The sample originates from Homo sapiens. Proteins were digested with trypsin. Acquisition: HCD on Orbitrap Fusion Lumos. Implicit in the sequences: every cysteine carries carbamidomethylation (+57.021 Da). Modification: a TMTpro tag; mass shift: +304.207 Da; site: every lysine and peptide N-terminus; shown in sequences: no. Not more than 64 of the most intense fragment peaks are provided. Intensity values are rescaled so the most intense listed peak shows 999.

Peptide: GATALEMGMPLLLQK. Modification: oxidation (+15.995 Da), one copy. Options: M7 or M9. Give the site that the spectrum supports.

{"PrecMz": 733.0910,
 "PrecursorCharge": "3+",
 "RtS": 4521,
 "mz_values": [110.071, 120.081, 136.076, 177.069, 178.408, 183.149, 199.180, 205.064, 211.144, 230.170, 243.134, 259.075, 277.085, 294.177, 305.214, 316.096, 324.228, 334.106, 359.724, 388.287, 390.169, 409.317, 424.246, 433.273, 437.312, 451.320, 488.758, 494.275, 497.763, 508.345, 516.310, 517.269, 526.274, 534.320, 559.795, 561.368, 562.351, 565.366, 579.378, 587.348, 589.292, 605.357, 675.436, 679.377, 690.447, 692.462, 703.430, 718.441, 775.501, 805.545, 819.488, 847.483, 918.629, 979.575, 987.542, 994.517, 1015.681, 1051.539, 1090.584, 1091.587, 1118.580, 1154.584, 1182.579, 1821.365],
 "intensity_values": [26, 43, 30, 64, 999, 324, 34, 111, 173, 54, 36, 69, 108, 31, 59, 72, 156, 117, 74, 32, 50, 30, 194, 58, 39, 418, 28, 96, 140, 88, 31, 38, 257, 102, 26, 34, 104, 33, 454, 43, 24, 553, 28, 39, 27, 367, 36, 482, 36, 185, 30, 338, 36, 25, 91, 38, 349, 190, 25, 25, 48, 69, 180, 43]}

The modified site is M7, giving GATALEM[+15.9949]GMPLLLQK. Localization to M7 is in line with b7 at 994.517 and b8 at 1051.539; localization to M9 is not.

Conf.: 0.99
Peak labels:
451.320,y1
579.378,y2
692.462,y3
805.545,y4
918.629,y5
1015.681,y6
508.345,y6^2
433.273,b2
534.320,b3
605.357,b4
718.441,b5
847.483,b6
994.517,b7
1051.539,b8
1182.579,b9
561.368,y2-H2O
562.351,y2-NH3
675.436,y3-NH3
516.310,b3-H2O
587.348,b4-H2O
987.542,b8-CH4SO
1118.580,b9-CH4SO
690.447,a5
819.488,a6
1154.584,a9
177.069,internal M[+15.9949]G-CO
183.149,internal PL-CO
205.064,internal M[+15.9949]G
211.144,internal PL
243.134,internal LE
259.075,internal EM[+15.9949]-H2O
277.085,internal EM[+15.9949]
316.096,internal EM[+15.9949]G-H2O
324.228,internal PLL
334.106,internal EM[+15.9949]G
390.169,internal LEM[+15.9949]
437.312,internal PLLL
305.214,tag ion